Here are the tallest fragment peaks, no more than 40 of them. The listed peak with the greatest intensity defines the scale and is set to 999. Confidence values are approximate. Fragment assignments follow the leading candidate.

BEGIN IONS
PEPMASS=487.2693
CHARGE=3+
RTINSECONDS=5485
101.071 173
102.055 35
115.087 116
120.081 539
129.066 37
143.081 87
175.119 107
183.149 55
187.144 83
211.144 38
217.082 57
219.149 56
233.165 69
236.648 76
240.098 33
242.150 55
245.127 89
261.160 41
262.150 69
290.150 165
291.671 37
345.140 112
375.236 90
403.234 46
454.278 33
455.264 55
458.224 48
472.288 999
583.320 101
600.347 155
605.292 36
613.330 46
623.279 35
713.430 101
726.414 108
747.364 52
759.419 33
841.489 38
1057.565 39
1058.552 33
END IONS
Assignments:
175.12: y1
262.15: y2
375.24: y3
472.29: y4
236.65: y4^2
600.35: y5
713.43: y6
841.49: y7
1057.57: y9
143.08: b2
290.15: b3
403.23: b4
747.36: b7
245.13: y2-NH3
454.28: y4-H2O
455.26: y4-NH3
583.32: y5-NH3
291.67: y5-H2O^2
115.09: a2
183.15: int. PL-CO
211.14: int. PL
217.08: int. SE
233.17: int. FL-CO
242.15: int. QL
261.16: int. FL
345.14: int. SEQ
458.22: int. LSEQ
101.07: imm. Q
102.06: imm. E
120.08: imm. F
Top candidate: AAFLSEQLQPLSR
Estimated probability: 0.99
Runners-up: none in contention
Chemical formula: C65H106N18O20
Error: +2.0 ppm
Explained intensity: 88%
Bonds covered: 10 of 12
Organism: Mus musculus
Neutral mass: 1458.786 Da

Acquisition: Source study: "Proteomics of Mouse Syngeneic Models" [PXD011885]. This one is from Mus musculus. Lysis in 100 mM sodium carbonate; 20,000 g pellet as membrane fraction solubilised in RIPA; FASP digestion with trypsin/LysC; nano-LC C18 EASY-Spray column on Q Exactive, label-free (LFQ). The sample: strain: 4T1; tumor type: breast cancer; extract: membrane-enriched fraction. The proteins underwent trypsin digestion. Peptides were fragmented with HCD and the spectra were recorded on Q Exactive.